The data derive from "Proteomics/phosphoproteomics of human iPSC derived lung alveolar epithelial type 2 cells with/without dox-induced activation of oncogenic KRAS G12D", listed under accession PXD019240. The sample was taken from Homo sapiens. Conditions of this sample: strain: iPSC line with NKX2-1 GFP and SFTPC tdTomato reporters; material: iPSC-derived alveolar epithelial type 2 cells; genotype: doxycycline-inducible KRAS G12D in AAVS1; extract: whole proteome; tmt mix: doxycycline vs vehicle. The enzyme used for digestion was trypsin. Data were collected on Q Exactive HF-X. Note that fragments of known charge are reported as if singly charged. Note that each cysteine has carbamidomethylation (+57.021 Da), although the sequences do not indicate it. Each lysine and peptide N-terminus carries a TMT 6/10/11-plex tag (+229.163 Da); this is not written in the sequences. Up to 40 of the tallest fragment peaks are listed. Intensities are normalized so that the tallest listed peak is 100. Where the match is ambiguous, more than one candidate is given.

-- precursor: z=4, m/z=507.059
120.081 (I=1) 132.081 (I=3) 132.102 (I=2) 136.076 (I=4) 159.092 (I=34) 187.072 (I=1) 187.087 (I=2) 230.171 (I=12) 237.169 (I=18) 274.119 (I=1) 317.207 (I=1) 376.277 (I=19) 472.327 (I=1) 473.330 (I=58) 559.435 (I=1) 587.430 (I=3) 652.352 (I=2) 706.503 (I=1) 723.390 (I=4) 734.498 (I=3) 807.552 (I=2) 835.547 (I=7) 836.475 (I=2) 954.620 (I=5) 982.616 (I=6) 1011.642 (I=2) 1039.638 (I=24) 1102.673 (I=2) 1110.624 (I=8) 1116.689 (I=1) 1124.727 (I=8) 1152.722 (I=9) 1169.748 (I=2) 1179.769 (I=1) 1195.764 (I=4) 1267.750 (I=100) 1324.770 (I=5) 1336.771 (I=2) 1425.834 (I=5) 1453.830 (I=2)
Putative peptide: KFTFGLDWVPK
Probability: 0.99
PTMs: only the fixed ones
Elemental formula: C91[13C]12H156N17[15N]3O21
Monoisotopic mass: 2024.2068 Da
Cleavages seen: 10 of 10
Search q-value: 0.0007
Precursor neutral mass: 2024.207 Da
Fragment assignments:
120.081 (I=1)(immonium F) 132.081 (I=3)(unknown) 132.102 (I=2)(unknown) 136.076 (I=4)(unknown) 159.092 (I=34)(immonium W) 187.072 (I=1)(unknown) 187.087 (I=2)(unknown) 230.171 (I=12)(whole tag) 237.169 (I=18)(y(2)^2+) 274.119 (I=1)(unknown) 317.207 (I=1)(unknown) 376.277 (I=19)(y(1)) 472.327 (I=1)(unknown) 473.330 (I=58)(y(2)) 559.435 (I=1)(a(1)) 587.430 (I=3)(b(1)) 652.352 (I=2)(unknown) 706.503 (I=1)(a(2)) 723.390 (I=4)(unknown) 734.498 (I=3)(b(2)) 807.552 (I=2)(a(3)) 835.547 (I=7)(b(3)) 836.475 (I=2)(unknown) 954.620 (I=5)(a(4)) 982.616 (I=6)(b(4)) 1011.642 (I=2)(a(5)) 1039.638 (I=24)(b(5)) 1102.673 (I=2)(unknown) 1110.624 (I=8)(unknown) 1116.689 (I=1)(unknown) 1124.727 (I=8)(a(6)) 1152.722 (I=9)(b(6)) 1169.748 (I=2)(unknown) 1179.769 (I=1)(unknown) 1195.764 (I=4)(unknown) 1267.750 (I=100)(b(7)) 1324.770 (I=5)(unknown) 1336.771 (I=2)(unknown) 1425.834 (I=5)(a(8)) 1453.830 (I=2)(b(8))